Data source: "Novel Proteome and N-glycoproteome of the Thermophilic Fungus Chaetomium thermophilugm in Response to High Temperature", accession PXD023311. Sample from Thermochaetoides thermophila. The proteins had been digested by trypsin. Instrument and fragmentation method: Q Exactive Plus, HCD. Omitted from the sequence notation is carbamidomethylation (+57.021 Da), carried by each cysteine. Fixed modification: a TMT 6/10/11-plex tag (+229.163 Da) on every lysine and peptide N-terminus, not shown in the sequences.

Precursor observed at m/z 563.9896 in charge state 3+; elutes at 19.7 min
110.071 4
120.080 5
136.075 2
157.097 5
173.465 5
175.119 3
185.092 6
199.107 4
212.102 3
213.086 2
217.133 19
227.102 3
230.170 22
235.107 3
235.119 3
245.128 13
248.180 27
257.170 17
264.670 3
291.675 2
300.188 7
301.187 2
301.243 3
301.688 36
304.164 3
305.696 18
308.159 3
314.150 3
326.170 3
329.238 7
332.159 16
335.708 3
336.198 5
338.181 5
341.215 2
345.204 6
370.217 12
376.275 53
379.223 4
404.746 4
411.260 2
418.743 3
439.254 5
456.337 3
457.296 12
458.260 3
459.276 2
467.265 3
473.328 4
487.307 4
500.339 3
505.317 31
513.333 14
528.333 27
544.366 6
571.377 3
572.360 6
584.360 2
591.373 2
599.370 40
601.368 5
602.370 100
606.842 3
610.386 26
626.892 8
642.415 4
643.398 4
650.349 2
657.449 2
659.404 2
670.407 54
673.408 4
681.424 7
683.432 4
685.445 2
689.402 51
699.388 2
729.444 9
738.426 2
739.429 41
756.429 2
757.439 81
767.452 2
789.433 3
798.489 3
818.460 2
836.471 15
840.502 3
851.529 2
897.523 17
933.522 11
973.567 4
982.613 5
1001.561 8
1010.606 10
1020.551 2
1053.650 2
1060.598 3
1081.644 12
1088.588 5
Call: VQAAASPFSPEK [confident]
Modifications: only the fixed ones
Elemental formula: C71[13C]8H126N16[15N]2O22
Calculated mass: 1688.9503 Da
Intensity explained: 70%
Bond coverage: 11 of 11
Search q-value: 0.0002
Taxon: Chaetomium thermophilum
Observed mass: 1688.947 Da
Marked peaks: 602.370 (y3), 757.439 (b6), 670.407 (b5), 376.275 (y1), 689.402 (y4), 739.429 (b6-H2O), 599.370 (b4), 301.688 (y3²⁺), 505.317 (y2), 528.333 (b3), 230.170 (tag ion), 217.133 (int(PF-CO)), 332.159 (int(SPF)), 836.471 (y5), 245.128 (int(PF)), 457.296 (b2), 933.522 (y6), 729.444 (a6), 1001.561 (b8), 329.238 (b1), 185.092 (int(SP)), 345.204 (y4²⁺), 120.080 (immonium F), 157.097 (int(SP-CO)), 1088.588 (b9), 336.198 (y4-H2O²⁺), 642.415 (a5), 199.107 (int(PE-CO)), 973.567 (a8), 487.307 (y2-H2O), 467.265 (y6²⁺), 235.107 (int(FS)), 301.243 (a1), 314.150 (int(SPF-H2O)), 500.339 (a3), 458.260 (y6-H2O²⁺), 1060.598 (a9), 418.743 (y5²⁺), 571.377 (a4), 227.102 (int(PE)), 584.360 (y3-H2O), 818.460 (y5-H2O), 1020.551 (y7)